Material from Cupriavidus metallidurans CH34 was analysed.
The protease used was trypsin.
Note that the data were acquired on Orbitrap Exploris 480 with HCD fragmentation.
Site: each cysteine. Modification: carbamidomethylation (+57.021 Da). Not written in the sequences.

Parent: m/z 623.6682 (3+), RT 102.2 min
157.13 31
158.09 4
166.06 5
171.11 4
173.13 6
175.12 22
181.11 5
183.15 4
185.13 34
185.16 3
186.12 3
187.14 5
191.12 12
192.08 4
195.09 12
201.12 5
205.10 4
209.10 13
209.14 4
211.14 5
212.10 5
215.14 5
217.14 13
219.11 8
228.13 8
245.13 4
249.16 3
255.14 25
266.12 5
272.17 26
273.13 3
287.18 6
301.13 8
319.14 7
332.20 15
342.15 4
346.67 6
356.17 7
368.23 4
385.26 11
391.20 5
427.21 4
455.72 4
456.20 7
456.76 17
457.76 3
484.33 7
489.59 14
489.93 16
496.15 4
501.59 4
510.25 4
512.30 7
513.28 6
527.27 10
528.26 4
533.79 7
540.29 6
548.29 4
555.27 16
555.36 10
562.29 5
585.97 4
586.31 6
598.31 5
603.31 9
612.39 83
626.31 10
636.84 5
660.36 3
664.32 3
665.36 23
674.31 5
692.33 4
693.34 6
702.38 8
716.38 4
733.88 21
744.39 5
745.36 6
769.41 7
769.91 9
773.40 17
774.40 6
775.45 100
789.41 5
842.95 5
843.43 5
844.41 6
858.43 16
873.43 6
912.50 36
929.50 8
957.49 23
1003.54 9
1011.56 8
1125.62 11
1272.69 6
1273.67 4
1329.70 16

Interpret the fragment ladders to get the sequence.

The uncharged mass of the precursor at m/z 623.6682 (3+) is 1867.983 Da.

y ions read from the C-terminal end; the starting point is water plus a proton (19.018):
y1 175.12: +156.10 = R
y2 272.17: +97.05 = P
y3 385.26: +113.09 = L/I
y4 484.33: +99.07 = V
y5 555.36: +71.03 = A
y6 612.39: +57.03 = G
y7 775.45: +163.06 = Y
y8 912.50: +137.05 = H
y9 1011.56: +99.06 = V
y10 1125.62: +114.06 = N
y11 1272.69: +147.07 = F
y12 1329.70: +57.01 = G
Step from the last y ion to MH+: 539.29 = residues not identified by this step

The b ions, taken from the N-terminus, build up from a proton (1.007):
b2 185.13: +184.12 = a gap consistent with A + L/I
b3 332.20: +147.07 = F
b5 540.29: +208.09 = a gap consistent with A + H
b7 744.39: +204.10 = a gap consistent with F + G
b8 858.43: +114.04 = N
b9 957.49: +99.06 = V

These singly charged ions give only part of the sequence: <gap 184.12>F<gap 208.09>GFNVHYGAVLPR. L is written for L/I.

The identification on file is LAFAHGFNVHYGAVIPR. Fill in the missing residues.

- LA: calculated 184.121, observed 184.12
- AH: calculated 208.096, observed 208.09
Its calculated mass is 1867.985 Da, and the precursor gives 1867.983.

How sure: 99%
Annotated peaks: 175.12 (y1), 272.17 (y2), 385.26 (y3), 484.33 (y4), 555.36 (y5), 612.39 (y6), 775.45 (y7), 912.50 (y8), 456.76 (y8^2), 1011.56 (y9), 1125.62 (y10), 1272.69 (y11), 636.84 (y11^2), 1329.70 (y12), 665.36 (y12^2), 733.88 (y13^2), 769.41 (y14^2), 513.28 (y14^3), 842.95 (y15^2), 562.29 (y15^3), 585.97 (y16^3), 185.13 (b2), 332.20 (b3), 540.29 (b5), 744.39 (b7), 858.43 (b8), 957.49 (b9), 693.34 (b13^2), 158.09 (y1-NH3), 255.14 (y2-NH3), 368.23 (y3-NH3), 157.13 (a2), 512.30 (a5), 929.50 (a9), 171.11 (internal AV), 181.11 (internal AH-CO), 183.15 (internal IP-CO), 191.12 (internal AF-CO), 195.09 (internal HG), 205.10 (internal GF), 209.10 (internal AH), 211.14 (internal IP), 219.11 (internal AF), 228.13 (internal GAV), 266.12 (internal AHG), 273.13 (internal HY-CO), 301.13 (internal HY), 319.14 (internal GFN), 342.15 (internal HGF), 356.17 (internal FAH), 391.20 (internal YGAV), 427.21 (internal AFAH), 456.20 (internal HGFN), 586.31 (y16^3 iso1), 769.91 (y14^2 iso1)